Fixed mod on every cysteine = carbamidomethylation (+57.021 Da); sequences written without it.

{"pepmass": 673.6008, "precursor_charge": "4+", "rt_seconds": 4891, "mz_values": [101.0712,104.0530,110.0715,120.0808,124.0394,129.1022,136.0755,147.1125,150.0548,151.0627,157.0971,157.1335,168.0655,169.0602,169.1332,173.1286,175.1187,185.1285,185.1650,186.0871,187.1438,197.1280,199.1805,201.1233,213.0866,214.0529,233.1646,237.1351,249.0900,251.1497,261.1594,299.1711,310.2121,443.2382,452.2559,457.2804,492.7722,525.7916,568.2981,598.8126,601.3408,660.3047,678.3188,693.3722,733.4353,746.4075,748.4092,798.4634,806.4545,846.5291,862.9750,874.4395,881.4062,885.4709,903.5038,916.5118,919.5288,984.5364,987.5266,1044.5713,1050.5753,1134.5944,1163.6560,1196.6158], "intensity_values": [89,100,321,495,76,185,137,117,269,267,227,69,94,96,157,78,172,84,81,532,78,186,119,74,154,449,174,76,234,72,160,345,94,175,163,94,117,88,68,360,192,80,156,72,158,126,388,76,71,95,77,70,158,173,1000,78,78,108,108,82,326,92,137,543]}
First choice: TM[+15.9949]PDLHSQPVLFIPDVHFANLQR
Match confidence: 90%
Also possible: none
PTMs: oxidation on M2 | Precursor mass error: +3.8 ppm | Matched intensity: 37% | Bond coverage: 7 of 22 | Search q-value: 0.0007 | Protein: Grainyhead-like protein 2 homolog (GRHL2, Q6ISB3) | Position in protein: 470-492 | Species: Homo sapiens | Order not fixed by the main ion series: T1-M2, P3-I13, P14-D15, A19-Q22
Peak identities:
y1	175.1187
y5	601.3408
y6	748.4092
y7	885.4709
y7 2+	443.2382
y8	984.5364
y8 2+	492.7722
y10	1196.6158
y10 2+	598.8126
b2	249.0900
int ANL	299.1711
int PVL	310.2121
int PVLF	457.2804
int PDLHSQ	678.3188
immonium Q	101.0712
immonium M	104.0530
immonium H	110.0715
immonium F	120.0808

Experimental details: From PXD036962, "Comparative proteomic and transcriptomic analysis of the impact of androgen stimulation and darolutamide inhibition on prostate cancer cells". The biological source of the sample is Homo sapiens. Sample conditions: strain: VCaP; material: prostate cancer cell line. The protein sample was treated with trypsin for digestion. How were the spectra acquired? On Q Exactive Plus, using HCD.